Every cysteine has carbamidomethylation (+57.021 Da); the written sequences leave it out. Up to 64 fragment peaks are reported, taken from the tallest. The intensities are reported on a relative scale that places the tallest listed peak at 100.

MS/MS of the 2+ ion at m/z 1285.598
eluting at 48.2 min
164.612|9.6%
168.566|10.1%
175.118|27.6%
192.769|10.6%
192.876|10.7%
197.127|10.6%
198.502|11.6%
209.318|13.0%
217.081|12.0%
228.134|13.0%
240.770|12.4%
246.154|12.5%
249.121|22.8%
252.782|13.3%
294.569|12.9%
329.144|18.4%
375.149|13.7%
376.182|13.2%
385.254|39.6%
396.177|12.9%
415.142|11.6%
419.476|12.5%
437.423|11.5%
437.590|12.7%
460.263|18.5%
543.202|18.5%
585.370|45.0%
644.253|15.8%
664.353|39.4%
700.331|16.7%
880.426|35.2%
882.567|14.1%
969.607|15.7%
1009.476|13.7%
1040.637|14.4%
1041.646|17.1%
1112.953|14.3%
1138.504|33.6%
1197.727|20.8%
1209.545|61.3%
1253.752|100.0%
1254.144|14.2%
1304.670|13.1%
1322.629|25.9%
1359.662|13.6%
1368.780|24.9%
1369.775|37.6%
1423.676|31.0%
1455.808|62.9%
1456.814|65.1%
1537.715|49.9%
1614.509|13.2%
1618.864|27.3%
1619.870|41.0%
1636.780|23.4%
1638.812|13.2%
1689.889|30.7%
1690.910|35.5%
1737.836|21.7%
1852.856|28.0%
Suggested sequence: EFVDNLDTVNTLAEESEGFVWR - high
Mods: none
Molecular formula: C114H168N28O40
Theoretical neutral mass: 2569.1973 Da
Backbone bonds with an ion: 14 of 21
Organism: Flavobacterium johnsoniae
Residues the ladder does not order: E1-V3, D4-L6, S16-E17, G18-F19, V20-W21
Peak assignments: y1 at 175.12, y3 at 460.26, y5 at 664.35, y7 at 880.43, y8 at 1009.48, y9 at 1138.50, y10 at 1209.55, y11 at 1322.63, y12 at 1423.68, y13 at 1537.72, y14 at 1636.78, y15 at 1737.84, y16 at 1852.86, b3 at 376.18, b6-H2O at 700.33, a2 at 249.12, int. VDN at 329.14

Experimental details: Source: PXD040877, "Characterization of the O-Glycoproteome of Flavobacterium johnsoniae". The sample under study is from Flavobacterium johnsoniae UW101. The sample: strain: UW101; material: soluble fraction; extract: SDS-PAGE gel bands, trypsin digest. Cleaved with trypsin. MS/MS acquired on Orbitrap Fusion Lumos.